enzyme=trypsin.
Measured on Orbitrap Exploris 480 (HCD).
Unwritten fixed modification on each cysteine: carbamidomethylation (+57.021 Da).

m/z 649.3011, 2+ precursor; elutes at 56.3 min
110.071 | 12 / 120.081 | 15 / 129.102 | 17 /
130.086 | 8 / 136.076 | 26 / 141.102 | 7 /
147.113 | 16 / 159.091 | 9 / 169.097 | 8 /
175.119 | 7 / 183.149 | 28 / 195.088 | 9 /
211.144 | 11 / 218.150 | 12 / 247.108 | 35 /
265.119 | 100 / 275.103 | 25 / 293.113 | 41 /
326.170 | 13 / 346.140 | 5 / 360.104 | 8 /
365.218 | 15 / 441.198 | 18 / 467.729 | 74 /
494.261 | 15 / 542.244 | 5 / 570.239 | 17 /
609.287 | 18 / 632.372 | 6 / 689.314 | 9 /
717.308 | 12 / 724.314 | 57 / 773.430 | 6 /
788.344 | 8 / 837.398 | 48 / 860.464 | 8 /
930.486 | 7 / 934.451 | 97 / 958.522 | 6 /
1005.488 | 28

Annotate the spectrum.
120.081 → imm. F
129.102 → y1-H2O
130.086 → y1-NH3
136.076 → imm. Y
141.102 → internal AP-CO
147.113 → y1
169.097 → internal AP
183.149 → internal PL-CO
211.144 → internal PL
218.150 → y2
265.119 → a2
275.103 → b2-H2O
293.113 → b2
326.170 → internal PLD
346.140 → b3-H2O
360.104 → internal DDE
365.218 → y3
441.198 → internal PLDD
467.729 → y8²⁺
494.261 → y4
570.239 → internal PLDDE
609.287 → y5
689.314 → b6
717.308 → internal PLDDEF
724.314 → y6
837.398 → y7
934.451 → y8
1005.488 → y9

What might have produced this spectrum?
EYAPLDDEFAK
ID confidence: 99%

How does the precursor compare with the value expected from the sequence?
theoretical_mz=649.3010; error=+0.2 ppm.